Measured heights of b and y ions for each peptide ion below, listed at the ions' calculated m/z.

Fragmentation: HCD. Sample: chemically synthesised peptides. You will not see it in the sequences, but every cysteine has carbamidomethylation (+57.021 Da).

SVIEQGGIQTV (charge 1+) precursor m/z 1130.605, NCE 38
(118.086 137) y1;
(187.108 999) b2;
(219.134 61) y2;
(300.192 590) b3;
(347.193 55) y3;
(429.234 245) b4;
(557.293 53) b5;
(614.314 59) b6;
(671.336 99) b7

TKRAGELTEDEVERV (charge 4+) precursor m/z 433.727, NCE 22
(118.086 57) y1;
(251.653 166) y4^2+;
(274.187 98) y2;
(378.722 87) b7^2+;
(403.230 999) y3;
(429.246 253) b8^2+;
(493.767 320) b9^2+;
(502.298 635) y4;
(551.280 916) b10^2+;
(615.802 849) b11^2+;
(631.341 98) y5;
(665.336 32) b12^2+;
(746.368 52) y6;
(756.436 20) b7

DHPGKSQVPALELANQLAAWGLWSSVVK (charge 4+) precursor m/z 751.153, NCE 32
(147.113 289) y1;
(173.128 143) y3^2+;
(246.181 168) y2;
(253.093 633) b2;
(345.250 91) y3;
(409.742 23) y7^2+;
(420.551 38) b12^3+;
(425.214 94) b8^2+;
(432.282 253) y4;
(458.245 145) b13^3+;
(481.925 256) b14^3+;
(519.314 332) y5;
(519.939 155) b15^3+;
(531.293 106) y9^2+;
(562.625 457) b16^3+;
(565.801 185) b11^2+;
(566.811 40) y10^2+;
(600.320 209) b17^3+;
(602.330 42) y11^2+;
(623.999 54) b18^3+;
(630.323 929) b12^2+;
(686.865 731) b13^2+;
(705.393 463) y6;
(722.383 647) b14^2+;
(766.406 54) b22^3+;
(779.405 280) b15^2+;
(818.477 225) y7;
(828.432 58) b23^3+;
(843.434 790) b16^2+;
(849.421 224) b8;
(875.499 999) y8;
(899.976 126) b17^2+;
(935.495 118) b18^2+;
(936.504 104) y17^2+;
(971.013 235) b19^2+;
(1061.578 443) y9;
(1092.563 77) b21^2+;
(1130.595 86) b11;
(1132.615 444) y10;
(1203.652 457) y11;
(1316.736 92) y12

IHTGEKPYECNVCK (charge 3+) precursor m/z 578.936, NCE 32
(136.075 10) imm Y;
(147.113 158) y1;
(251.150 940) b2;
(307.143 391) y2;
(340.646 6) y5^2+;
(352.198 97) b3;
(382.208 10) b7^2+;
(405.168 5) y6^2+;
(406.212 59) y3;
(409.219 7) b4;
(463.740 10) b8^2+;
(486.699 5) y7^2+;
(520.255 96) y4;
(528.261 12) b9^2+;
(535.226 999) y8^2+;
(538.262 47) b5;
(599.273 158) y9^2+;
(608.277 23) b10^2+;
(663.794 15) y10^2+;
(665.298 36) b11^2+;
(666.357 28) b6;
(680.285 161) y5;
(692.305 187) y11^2+;
(714.832 28) b12^2+;
(742.829 779) y12^2+;
(809.328 154) y6;
(811.359 71) y13^2+;
(972.391 118) y7;
(1069.444 548) y8;
(1197.539 21) y9;
(1383.603 7) y11

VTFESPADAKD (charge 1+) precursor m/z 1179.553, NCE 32
(201.123 81) b2;
(262.140 225) y2;
(333.177 243) y3;
(348.192 42) b3;
(448.204 131) y4;
(477.234 121) b4;
(519.241 93) y5;
(564.266 130) b5;
(616.294 999) y6;
(703.326 367) y7;
(832.368 70) y8;
(847.383 69) b8;
(918.420 45) b9;
(979.437 106) y9;
(1046.515 40) b10;
(1080.484 38) y10

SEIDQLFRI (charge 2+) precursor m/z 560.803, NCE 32
(132.102 10) y1;
(217.082 723) b2;
(288.203 149) y2;
(330.166 46) b3;
(338.711 6) y5^2+;
(435.271 281) y3;
(445.193 29) b4;
(548.355 244) y4;
(573.251 14) b5;
(676.414 455) y5;
(686.336 12) b6;
(791.441 999) y6;
(904.525 629) y7;
(989.505 15) b8;
(1033.568 14) y8

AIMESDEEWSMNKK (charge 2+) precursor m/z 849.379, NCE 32
(147.113 135) y1;
(185.128 999) b2;
(275.208 132) y2;
(316.169 279) b3;
(389.251 299) y3;
(445.212 100) b4;
(520.291 235) y4;
(526.247 43) y8^2+;
(583.761 32) y9^2+;
(607.323 557) y5;
(627.277 213) y10^2+;
(647.271 53) b6;
(691.798 159) y11^2+;
(757.319 563) y12^2+;
(793.403 434) y6;
(813.861 70) y13^2+;
(922.445 252) y7;
(1051.488 269) y8;
(1091.435 18) b9;
(1166.515 273) y9;
(1253.547 774) y10;
(1382.589 450) y11;
(1513.630 488) y12

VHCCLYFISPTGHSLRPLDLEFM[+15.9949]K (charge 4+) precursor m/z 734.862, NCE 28
(147.113 81) y1;
(237.135 371) b2;
(294.148 30) y2;
(335.644 37) b5^2+;
(397.165 60) b3;
(417.175 122) b6^2+;
(441.217 70) y3;
(490.710 274) b7^2+;
(520.273 36) y13^3+;
(547.252 119) b8^2+;
(557.196 63) b4;
(586.307 579) y15^3+;
(590.768 127) b9^2+;
(615.317 543) y16^3+;
(653.012 120) y17^3+;
(670.280 258) b5;
(682.866 64) y11^2+;
(683.343 94) y5;
(702.035 81) y18^3+;
(751.395 77) y12^2+;
(752.035 45) b19^3+;
(756.389 35) y19^3+;
(779.906 115) y13^2+;
(830.430 118) y14^2+;
(833.343 505) b6;
(878.956 999) y15^2+;
(900.771 133) y22^3+;
(922.472 954) y16^2+;
(979.014 342) y17^2+;
(980.412 615) b7;
(1052.548 165) y18^2+;
(1093.496 127) b8;
(1134.080 57) y19^2+;
(1180.528 68) b9

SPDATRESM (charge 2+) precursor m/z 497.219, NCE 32
(150.058 87) y1;
(185.092 233) b2;
(237.090 40) y2;
(300.119 145) b3;
(371.156 26) b4;
(379.177 71) b7^2+;
(422.693 16) b8^2+;
(453.703 616) y8^2+;
(472.204 4) b5;
(522.234 62) y4;
(623.282 253) y5;
(628.305 14) b6;
(694.319 495) y6;
(757.348 54) b7;
(809.346 999) y7;
(844.380 21) b8;
(906.399 75) y8

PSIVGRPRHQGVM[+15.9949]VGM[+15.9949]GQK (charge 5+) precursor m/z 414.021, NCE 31
(147.113 402) y1;
(185.092 138) b2;
(275.171 44) y2;
(298.176 15) b3;
(305.687 19) b6^2+;
(332.193 260) y3;
(376.884 17) b10^3+;
(395.892 521) b11^3+;
(428.914 999) b12^3+;
(477.926 497) b13^3+;
(479.228 206) y4;
(510.949 17) b14^3+;
(536.250 196) y5;
(564.823 33) b10^2+;
(593.334 346) b11^2+;
(635.318 45) y6;
(642.868 181) b12^2+;
(716.385 90) b13^2+

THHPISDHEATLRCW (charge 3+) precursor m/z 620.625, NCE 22
(205.097 103) y1;
(239.114 605) b2;
(376.173 287) b3;
(527.739 163) b9^2+;
(536.753 57) y8^2+;
(563.257 75) b10^2+;
(594.267 47) y9^2+;
(613.781 38) b11^2+;
(634.313 33) y4;
(637.783 29) y10^2+;
(694.325 44) y11^2+;
(735.361 59) y5;
(742.851 846) y12^2+;
(788.369 38) b7;
(806.398 130) y6;
(811.381 999) y13^2+;
(935.440 70) y7

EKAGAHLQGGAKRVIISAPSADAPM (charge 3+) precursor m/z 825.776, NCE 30
(150.058 10) y1;
(247.111 999) y2;
(258.145 6) b2;
(318.148 54) y3;
(329.182 10) b3;
(594.299 18) b6;
(688.297 15) y7;
(707.383 24) b7;
(758.939 21) b15^2+;
(815.481 27) b16^2+;
(835.442 15) b8;
(858.997 18) b17^2+;
(894.516 115) b18^2+;
(943.042 5) b19^2+;
(986.558 29) b20^2+;
(1022.077 28) b21^2+;
(1079.590 171) b22^2+;
(1115.109 406) b23^2+